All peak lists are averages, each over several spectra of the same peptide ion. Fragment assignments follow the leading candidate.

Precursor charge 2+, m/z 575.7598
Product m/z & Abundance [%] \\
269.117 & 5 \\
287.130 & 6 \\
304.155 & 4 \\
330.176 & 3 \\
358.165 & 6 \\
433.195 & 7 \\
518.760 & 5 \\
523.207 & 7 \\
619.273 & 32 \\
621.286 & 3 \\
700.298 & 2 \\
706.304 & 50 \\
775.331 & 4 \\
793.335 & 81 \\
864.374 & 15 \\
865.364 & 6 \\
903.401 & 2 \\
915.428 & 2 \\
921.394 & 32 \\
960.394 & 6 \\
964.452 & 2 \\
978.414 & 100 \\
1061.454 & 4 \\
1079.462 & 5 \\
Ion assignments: 304.155: y2 +ER, 433.195: y3 +E, 619.273: y4 +W, 706.304: y5 +S, 793.335: y6 +S, 864.374: y7 +A, 921.394: y8 +G, 978.414: y9 +G, 1079.462: y10 +T, 287.130: b4, 358.165: b5 +A, 775.331: y6-H2O, 960.394: y9-H2O, 1061.454: y10-H2O, 269.117: b4-H2O, 700.298: b8-H2O, 330.176: a5, 865.364: y7 M+1
Putative peptide: ATGGASSWEER, probability 0.99
Formula: C47H71N15O19
Explained intensity: 95%
Bond coverage: 9 of 10

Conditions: Sample source (organism): Zea mays. Dissociation method: CID.